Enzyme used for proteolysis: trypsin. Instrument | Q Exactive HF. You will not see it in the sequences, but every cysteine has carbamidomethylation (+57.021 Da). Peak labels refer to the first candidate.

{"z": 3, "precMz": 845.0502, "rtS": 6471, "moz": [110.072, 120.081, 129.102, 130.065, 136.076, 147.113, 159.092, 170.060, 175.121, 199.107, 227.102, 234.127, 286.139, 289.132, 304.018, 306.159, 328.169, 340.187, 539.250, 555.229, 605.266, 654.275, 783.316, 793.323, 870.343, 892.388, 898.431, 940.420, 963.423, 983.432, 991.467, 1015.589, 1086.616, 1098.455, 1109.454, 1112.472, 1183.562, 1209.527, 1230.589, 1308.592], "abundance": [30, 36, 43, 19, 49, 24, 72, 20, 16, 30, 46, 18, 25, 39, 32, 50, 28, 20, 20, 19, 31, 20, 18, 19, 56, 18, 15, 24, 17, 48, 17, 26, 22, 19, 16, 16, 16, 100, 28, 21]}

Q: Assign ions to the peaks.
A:
147.113	y1 +K
539.250	y4 +DNY
654.275	y5 +D
783.316	y6 +E
870.343	y7 +S
983.432	y8 +L
1112.472	y9 +E
1209.527	y10 +P
605.266	y10²⁺
1308.592	y11 +V
963.423	b7
940.420	b15²⁺
129.102	y1-H2O
1109.454	b8-NH3
555.229	b8-NH3²⁺
306.159	a2
199.107	internal-PE-CO
227.102	internal-PE
340.187	internal-PEL
110.072	immonium H
120.081	immonium F
136.076	immonium Y
159.092	immonium W

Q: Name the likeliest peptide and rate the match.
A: WFNTNYHYVVPELSEDDNYK - 99%

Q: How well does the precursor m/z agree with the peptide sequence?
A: The error is +2.1 ppm, given a calculated m/z of 845.0484.

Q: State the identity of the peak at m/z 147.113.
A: It is y1 at m/z 147.113: the last residue (K), charge 1+.

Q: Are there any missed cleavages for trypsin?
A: No missed cleavages.

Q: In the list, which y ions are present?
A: y1, y4, y5, y6, y7, y8, y9, y10 and y11.